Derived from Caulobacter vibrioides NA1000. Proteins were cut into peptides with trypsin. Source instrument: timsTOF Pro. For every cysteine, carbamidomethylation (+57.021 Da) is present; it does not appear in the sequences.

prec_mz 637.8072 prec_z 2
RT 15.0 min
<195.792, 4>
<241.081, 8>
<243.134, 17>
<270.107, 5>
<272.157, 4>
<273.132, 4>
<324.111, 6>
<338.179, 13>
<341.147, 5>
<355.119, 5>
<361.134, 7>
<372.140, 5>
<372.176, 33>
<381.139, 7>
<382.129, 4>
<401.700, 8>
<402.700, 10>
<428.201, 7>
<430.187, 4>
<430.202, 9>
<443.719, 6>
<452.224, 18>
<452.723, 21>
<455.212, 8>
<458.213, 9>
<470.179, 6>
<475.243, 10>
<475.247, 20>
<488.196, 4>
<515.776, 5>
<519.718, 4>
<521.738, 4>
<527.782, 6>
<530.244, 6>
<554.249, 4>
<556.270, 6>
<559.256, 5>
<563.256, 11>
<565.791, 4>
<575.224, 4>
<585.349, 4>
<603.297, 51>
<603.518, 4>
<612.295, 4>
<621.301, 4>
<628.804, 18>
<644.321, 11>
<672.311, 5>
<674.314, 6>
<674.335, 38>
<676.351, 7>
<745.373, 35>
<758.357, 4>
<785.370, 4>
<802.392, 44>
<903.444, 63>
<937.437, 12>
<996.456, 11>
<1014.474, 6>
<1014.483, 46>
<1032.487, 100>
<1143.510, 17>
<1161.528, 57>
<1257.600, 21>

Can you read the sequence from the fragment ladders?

With m/z 637.8072 and charge 2+, the precursor has a neutral mass of 1273.600 Da.

y ions read from the C-terminal end; the starting point is water plus a proton (19.018):
y2 338.179: +319.161 = a gap that may be R + Y (this step gives no order)
y3 475.243: +137.064 = H
y4 603.297: +128.054 = Q
y5 674.335: +71.038 = A
y6 745.373: +71.038 = A
y7 802.392: +57.019 = G
y8 903.444: +101.052 = T
y9 1032.487: +129.043 = E
y10 1161.528: +129.041 = E
Final y -> MH+: 113.08 = L/I

b fragments, read from the N-terminus, starting with one proton (1.007):
b2 243.134: +242.127 = a gap that may be E + L/I, or K + N (this step gives no order)
b3 372.176: +129.042 = E
b5 530.244: +158.068 = a gap that may be A + S, or G + T (this step gives no order)
b7 672.311: +142.067 = possibly A + A
b9 937.437: +265.126 = a gap that may be H + Q (this step gives no order)
From the final b ion to the whole peptide (MH+ minus water): 319.16 = a gap that may be R + Y (this step gives no order)

The steps fix LEETGAAQH<319.161>, where a mass stands for residues that they leave open. L is written for L/I.

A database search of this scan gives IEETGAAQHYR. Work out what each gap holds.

319.161 = YR (calculated 319.164)
Calculated mass 1273.605 Da; observed 1273.600 Da.

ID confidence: almost certain, 99%
Ion assignments: 338.18 y2, 475.24 y3, 603.30 y4, 674.34 y5, 745.37 y6, 802.39 y7, 401.70 y7(2+), 903.44 y8, 452.22 y8(2+), 1032.49 y9, 1161.53 y10, 243.13 b2, 372.18 b3, 530.24 b5, 672.31 b7, 937.44 b9, 458.21 y3-NH3, 785.37 y7-NH3, 1014.47 y9-H2O, 1143.51 y10-H2O, 455.21 b4-H2O, 644.32 a7, 628.80 parent-H2O(2+)